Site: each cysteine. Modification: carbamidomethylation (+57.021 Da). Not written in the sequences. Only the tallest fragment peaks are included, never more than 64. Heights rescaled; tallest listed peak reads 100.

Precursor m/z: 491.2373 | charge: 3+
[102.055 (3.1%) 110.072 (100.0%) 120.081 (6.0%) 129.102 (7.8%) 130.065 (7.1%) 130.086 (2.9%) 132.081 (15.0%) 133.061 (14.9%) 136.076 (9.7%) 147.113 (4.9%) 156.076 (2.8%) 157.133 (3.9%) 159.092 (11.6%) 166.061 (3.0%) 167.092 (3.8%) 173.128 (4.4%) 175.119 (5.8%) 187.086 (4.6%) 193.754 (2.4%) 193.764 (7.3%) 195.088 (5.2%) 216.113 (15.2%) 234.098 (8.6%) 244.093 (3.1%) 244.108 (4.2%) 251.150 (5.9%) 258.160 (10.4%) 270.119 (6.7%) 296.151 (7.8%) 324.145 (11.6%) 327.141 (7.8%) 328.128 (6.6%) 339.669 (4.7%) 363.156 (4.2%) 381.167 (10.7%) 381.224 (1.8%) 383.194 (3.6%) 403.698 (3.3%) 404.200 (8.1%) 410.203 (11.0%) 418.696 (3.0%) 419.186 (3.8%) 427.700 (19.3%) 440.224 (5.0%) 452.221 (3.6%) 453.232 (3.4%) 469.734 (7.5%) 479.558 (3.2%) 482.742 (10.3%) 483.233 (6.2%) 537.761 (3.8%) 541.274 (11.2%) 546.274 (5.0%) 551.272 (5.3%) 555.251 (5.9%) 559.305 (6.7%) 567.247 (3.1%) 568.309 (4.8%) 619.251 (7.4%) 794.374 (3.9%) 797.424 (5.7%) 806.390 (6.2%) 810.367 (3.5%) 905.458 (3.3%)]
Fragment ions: y1 +N at 133.061 | y2 +H at 270.119 | y3 +G at 327.141 | y4 +L at 440.224 | y5 +T at 541.274 | y6^2 +H at 339.669 | y8 +GA at 806.390 | y8^2 at 403.698 | y9 +V at 905.458 | y9^2 at 453.232 | y10^2 +W at 546.274 | y11^3 +H at 410.203 | b2 +GW at 244.108 | b3 +H at 381.167 | b4 +W at 567.247 | b7 +VGA at 794.374 | y10-NH3^2 at 537.761 | b3-H2O at 363.156 | a2 at 216.113 | GH-CO internal at 167.092 | GH internal at 195.088 | WH-CO internal at 296.151 | WH internal at 324.145 | immonium H at 110.072 | immonium W at 159.092
Assignment: GWHWVGAHTLGHN [99%]
Mods: none | Formula: C68H90N22O16 | Calculated monoisotopic mass: 1470.6905 Da | Share of listed intensity explained: 53% | Bond coverage: 10 of 12 | Organism: Homo sapiens | Order not fixed by the main ion series: G1-W2, G6-A7

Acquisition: The sample derives from Homo sapiens. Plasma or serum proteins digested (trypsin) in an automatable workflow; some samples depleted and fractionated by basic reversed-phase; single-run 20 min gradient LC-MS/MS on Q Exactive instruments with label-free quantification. Method used for fragmentation: HCD.